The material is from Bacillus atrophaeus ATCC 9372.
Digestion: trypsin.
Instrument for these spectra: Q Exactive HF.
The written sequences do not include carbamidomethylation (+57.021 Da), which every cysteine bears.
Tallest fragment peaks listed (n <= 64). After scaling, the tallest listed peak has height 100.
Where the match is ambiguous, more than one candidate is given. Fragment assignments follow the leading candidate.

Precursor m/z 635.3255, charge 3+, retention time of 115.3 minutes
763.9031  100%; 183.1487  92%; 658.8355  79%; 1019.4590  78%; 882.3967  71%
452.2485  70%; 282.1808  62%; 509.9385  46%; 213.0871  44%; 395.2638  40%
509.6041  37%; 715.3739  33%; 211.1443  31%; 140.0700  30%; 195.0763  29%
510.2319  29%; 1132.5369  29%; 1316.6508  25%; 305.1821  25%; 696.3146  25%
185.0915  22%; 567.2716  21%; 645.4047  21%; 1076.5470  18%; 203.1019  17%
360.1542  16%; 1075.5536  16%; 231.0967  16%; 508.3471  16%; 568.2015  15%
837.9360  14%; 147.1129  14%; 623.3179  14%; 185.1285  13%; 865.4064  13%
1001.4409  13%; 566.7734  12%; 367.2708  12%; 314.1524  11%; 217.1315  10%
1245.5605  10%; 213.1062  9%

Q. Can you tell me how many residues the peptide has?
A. 16 residues.

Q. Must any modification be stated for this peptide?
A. Negative.

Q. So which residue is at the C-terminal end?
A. Lysine, symbol K.

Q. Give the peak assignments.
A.
  147.1129 y1 +K
  305.1821 y3 +GT
  452.2485 y4 +F
  567.2716 y5 +D
  696.3146 y6 +E
  882.3967 y7 +W
  1019.4590 y8 +H
  510.2319 y8++
  1132.5369 y9 +L
  566.7734 y9++
  623.3179 y10++ +L
  1316.6508 y11 +A
  658.8355 y11++
  715.3739 y12++ +I
  763.9031 y13++ +P
  509.6041 y13+++
  231.0967 b2 +ET
  1001.4409 y8-H2O
  213.0871 b2-H2O
  360.1542 b3-H2O
  203.1019 a2
  183.1487 internal-PI-CO
  185.1285 internal-IA
  211.1443 internal-PI
  282.1808 internal-PIA
  395.2638 internal-PIAL
  508.3471 internal-PIALL
  645.4047 internal-PIALLH
  509.9385 y13+++ isotope

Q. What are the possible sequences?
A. ETFPIALLHWEDFGTK
P(correct): 99%
Not ruled out: n/a